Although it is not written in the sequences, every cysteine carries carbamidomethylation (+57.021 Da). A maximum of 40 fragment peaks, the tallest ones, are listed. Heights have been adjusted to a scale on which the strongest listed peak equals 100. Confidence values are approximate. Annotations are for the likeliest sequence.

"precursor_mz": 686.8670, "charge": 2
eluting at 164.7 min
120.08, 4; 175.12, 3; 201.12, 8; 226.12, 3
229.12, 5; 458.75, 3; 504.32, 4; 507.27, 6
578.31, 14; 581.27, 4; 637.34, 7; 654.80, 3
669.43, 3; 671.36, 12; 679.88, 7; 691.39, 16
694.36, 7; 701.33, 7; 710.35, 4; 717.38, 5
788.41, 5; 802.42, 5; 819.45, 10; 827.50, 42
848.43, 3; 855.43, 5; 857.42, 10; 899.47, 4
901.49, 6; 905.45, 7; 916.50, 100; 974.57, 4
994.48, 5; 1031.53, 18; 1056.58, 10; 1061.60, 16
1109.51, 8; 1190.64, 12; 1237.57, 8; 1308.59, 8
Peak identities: 175.12: y1 | 507.27: y4 | 578.31: y5 | 691.39: y6 | 819.45: y7 | 916.50: y8 | 458.75: y8++ | 1031.53: y9 | 229.12: b2 | 802.42: y7-NH3 | 201.12: a2 | 226.12: PQ internal | 120.08: imm F
Potential peptides:
  DLLDPQLAAFNR (secure)
Elemental formula: C61H97N17O19
Error: +3.5 ppm
Matched intensity: 48%
Cleavages seen: 8 of 11
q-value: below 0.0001
Neutral mass: 1371.719 Da
Order taken from the database: D1-L2, A9-N11

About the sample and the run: Organisms in this study: Homo sapiens and Toxoplasma gondii RH. Sample conditions: strain: RH AP2XII-1 mAID / AP2XI-2 mAID; material: infected human foreskin fibroblast cells; genotype: AP2XII-1 and AP2XI-2 conditional double knockdown (auxin-inducible degron); treatment: indole-3-acetic acid (AP2 depletion); time: 48 h; medium: DMEM with 10% fetal bovine serum. Protease for the digest: trypsin. For these measurements the instrument was Q Exactive HF.